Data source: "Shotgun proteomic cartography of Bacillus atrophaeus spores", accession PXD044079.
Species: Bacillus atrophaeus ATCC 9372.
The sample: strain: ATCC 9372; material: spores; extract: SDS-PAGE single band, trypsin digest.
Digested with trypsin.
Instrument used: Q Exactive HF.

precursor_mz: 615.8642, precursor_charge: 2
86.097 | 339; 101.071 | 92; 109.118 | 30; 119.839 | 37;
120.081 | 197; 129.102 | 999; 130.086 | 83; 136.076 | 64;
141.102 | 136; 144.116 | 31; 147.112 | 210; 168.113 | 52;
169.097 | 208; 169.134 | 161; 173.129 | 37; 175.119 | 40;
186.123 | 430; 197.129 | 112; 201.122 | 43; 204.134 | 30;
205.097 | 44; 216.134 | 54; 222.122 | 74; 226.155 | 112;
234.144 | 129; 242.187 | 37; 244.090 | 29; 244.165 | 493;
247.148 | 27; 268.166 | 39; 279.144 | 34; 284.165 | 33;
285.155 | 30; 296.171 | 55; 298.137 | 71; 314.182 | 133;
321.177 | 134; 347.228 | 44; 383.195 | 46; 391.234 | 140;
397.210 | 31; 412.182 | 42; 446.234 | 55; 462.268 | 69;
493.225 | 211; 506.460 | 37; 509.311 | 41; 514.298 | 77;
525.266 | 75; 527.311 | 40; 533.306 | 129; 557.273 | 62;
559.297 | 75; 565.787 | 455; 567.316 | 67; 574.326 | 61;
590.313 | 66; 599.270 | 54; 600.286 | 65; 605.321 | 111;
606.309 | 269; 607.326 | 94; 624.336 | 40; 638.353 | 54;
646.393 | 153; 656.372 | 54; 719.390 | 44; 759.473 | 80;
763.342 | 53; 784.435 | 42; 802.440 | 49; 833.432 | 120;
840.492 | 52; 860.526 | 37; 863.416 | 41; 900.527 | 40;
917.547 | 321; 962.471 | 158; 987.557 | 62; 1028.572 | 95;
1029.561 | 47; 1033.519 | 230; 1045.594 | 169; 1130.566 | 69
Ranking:
1) GKQGTILAAFPK [99%]
Mods: none
Chemical formula: C57H95N15O15
Mass error: +0.5 ppm
Intensity explained: 53%
Bonds covered: 10 of 11
Protein: Large ribosomal subunit protein uL24 (rplX, A0ABM5M3N0)
Residues: 18-29
Neutral mass: 1229.714 Da
Explained peaks:
147.112: y1
244.165: y2
391.234: y3
462.268: y4
533.306: y5
646.393: y6
759.473: y7
860.526: y8
917.547: y9
1045.594: y10
186.123: b2
314.182: b3
840.492: b9
987.557: b10
129.102: y1-H2O
130.086: y1-NH3
226.155: y2-H2O
900.527: y9-NH3
1028.572: y10-NH3
514.298: y10-H2O(2+)
168.113: b2-H2O
169.097: b2-NH3
296.171: b3-H2O
567.316: b6-H2O
284.165: b6-H2O(2+)
86.097: imm(L/I)
101.071: imm(Q)
120.081: imm(F)